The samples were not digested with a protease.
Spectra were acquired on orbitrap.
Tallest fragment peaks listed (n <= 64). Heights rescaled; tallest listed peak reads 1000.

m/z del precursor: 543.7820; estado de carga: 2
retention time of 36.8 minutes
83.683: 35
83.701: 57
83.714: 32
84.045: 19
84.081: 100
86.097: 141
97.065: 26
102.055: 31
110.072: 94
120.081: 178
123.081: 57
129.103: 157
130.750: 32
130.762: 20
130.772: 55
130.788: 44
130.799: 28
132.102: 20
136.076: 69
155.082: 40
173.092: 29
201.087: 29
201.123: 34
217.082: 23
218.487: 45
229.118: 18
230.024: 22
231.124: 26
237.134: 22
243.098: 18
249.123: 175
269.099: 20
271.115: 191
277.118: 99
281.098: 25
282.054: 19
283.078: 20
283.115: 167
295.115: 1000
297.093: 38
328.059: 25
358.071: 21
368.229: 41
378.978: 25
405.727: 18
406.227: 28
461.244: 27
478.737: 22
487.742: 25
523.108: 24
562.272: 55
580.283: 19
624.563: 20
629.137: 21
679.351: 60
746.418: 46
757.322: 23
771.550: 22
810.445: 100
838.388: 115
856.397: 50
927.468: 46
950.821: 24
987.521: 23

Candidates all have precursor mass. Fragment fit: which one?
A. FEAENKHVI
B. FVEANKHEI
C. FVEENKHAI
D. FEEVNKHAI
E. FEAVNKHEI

A, that is, FEAENKHVI. Matching b and y ions: 6 for A, 1 for B, 1 for C, 4 for D and 4 for E.

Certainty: 90%
Ion assignments:
immonium E-H2O 84.045
immonium K-NH3 84.081
immonium L/I 86.097
immonium E 102.055
immonium H 110.072
immonium F 120.081
y1 132.102
a2 249.123
b2 277.118
y3 368.229
y7++ 405.727
y8-H2O++ 461.244
y7 810.445
b7-H2O 838.388
b7 856.397